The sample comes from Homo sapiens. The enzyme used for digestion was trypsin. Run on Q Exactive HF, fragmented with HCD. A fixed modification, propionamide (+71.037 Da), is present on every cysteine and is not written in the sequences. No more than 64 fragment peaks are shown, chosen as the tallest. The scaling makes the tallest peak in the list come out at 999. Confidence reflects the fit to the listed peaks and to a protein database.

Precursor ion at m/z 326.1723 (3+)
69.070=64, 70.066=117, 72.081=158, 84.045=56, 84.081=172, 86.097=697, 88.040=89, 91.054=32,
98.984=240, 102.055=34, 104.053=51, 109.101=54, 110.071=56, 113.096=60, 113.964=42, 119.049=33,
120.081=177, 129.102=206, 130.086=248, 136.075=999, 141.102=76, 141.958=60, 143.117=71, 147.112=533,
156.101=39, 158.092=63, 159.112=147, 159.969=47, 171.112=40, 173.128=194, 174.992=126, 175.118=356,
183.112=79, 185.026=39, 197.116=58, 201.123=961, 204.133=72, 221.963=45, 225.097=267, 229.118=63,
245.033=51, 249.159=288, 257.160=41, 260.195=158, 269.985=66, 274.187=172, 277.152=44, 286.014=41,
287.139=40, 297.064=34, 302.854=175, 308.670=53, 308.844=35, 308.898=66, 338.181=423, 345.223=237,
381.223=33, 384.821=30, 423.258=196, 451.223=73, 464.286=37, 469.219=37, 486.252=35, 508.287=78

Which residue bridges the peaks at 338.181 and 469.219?
A residue mass of 131.040, that of methionine (M), matches the observed gap of 131.038.

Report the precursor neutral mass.
In daltons, 975.495, from (m/z − 1.00728) × 3.

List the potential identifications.
SHLMYAVR - almost certain

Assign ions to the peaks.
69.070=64 unknown, 70.066=117 unknown, 72.081=158 imm V, 84.045=56 unknown, 84.081=172 unknown, 86.097=697 imm L/I, 88.040=89 unknown, 91.054=32 unknown,
98.984=240 unknown, 102.055=34 unknown, 104.053=51 imm M, 109.101=54 unknown, 110.071=56 imm H, 113.096=60 unknown, 113.964=42 unknown, 119.049=33 unknown,
120.081=177 unknown, 129.102=206 unknown, 130.086=248 unknown, 136.075=999 imm Y, 141.102=76 unknown, 141.958=60 unknown, 143.117=71 unknown, 147.112=533 unknown,
156.101=39 unknown, 158.092=63 y1-17, 159.112=147 unknown, 159.969=47 unknown, 171.112=40 unknown, 173.128=194 unknown, 174.992=126 unknown, 175.118=356 y1,
183.112=79 unknown, 185.026=39 unknown, 197.116=58 unknown, 201.123=961 unknown, 204.133=72 unknown, 221.963=45 unknown, 225.097=267 b2, 229.118=63 unknown,
245.033=51 unknown, 249.159=288 unknown, 257.160=41 y2-17, 260.195=158 unknown, 269.985=66 unknown, 274.187=172 y2, 277.152=44 unknown, 286.014=41 unknown,
287.139=40 unknown, 297.064=34 unknown, 302.854=175 unknown, 308.670=53 unknown, 308.844=35 unknown, 308.898=66 unknown, 338.181=423 b3, 345.223=237 y3,
381.223=33 unknown, 384.821=30 unknown, 423.258=196 unknown, 451.223=73 unknown, 464.286=37 unknown, 469.219=37 b4, 486.252=35 unknown, 508.287=78 y4

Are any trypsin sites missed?
None present.

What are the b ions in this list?
b2, b3 and b4.

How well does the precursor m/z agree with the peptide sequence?
Computed m/z 326.1726, giving -1.0 ppm error.

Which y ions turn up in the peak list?
y1, y2, y3 and y4.